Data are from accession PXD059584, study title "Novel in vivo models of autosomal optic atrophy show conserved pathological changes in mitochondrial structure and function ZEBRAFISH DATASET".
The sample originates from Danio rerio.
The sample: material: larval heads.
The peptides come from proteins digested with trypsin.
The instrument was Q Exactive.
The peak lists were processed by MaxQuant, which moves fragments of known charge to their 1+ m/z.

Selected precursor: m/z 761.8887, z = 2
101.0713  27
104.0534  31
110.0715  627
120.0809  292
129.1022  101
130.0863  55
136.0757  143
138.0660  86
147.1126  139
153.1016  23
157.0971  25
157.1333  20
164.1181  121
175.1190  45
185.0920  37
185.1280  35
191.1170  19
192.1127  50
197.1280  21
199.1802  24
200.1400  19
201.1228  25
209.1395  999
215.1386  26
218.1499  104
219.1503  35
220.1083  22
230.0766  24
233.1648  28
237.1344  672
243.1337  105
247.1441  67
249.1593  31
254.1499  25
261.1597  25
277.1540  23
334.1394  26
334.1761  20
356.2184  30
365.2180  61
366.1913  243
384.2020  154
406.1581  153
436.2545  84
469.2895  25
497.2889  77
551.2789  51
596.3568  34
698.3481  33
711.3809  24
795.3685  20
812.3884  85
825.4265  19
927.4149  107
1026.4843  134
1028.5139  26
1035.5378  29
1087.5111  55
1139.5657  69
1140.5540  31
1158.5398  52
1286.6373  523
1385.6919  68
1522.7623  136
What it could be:
1. HVFIVDNFDAFAK (confidence 0.99)
Modifications: none
Molecular formula: C73H103N17O19
Theoretical neutral mass: 1521.7616 Da
Precursor mass error: +0.8 ppm
Cleavages seen: 12 of 12
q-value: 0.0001
Protein: Collagen alpha-1(XII) chain (col12a1a, A0AB32TBL0)
Location: 2480-2492
Species: Danio rerio
Precursor neutral mass: 1521.763 Da
Fragment ions:
  147.1126 y1
  218.1499 y2
  365.2180 y3
  436.2545 y4
  551.2789 y5
  698.3481 y6
  812.3884 y7
  927.4149 y8
  1026.4843 y9
  1139.5657 y10
  1286.6373 y11
  1385.6919 y12
  237.1344 b2
  384.2020 b3
  497.2889 b4
  596.3568 b5
  711.3809 b6
  825.4265 b7
  1087.5111 b9
  1158.5398 b10
  129.1022 y1-H2O
  130.0863 y1-NH3
  200.1400 y2-H2O
  201.1228 y2-NH3
  795.3685 y7-NH3
  366.1913 b3-H2O
  1140.5540 b10-H2O
  209.1395 a2
  469.2895 a4
  1522.7623 precursor
  219.1503 internal VF-CO
  230.0766 internal DN
  233.1648 internal FI-CO
  247.1441 internal VF
  261.1597 internal FI
  334.1394 internal FDA
  110.0715 immonium H
  120.0809 immonium F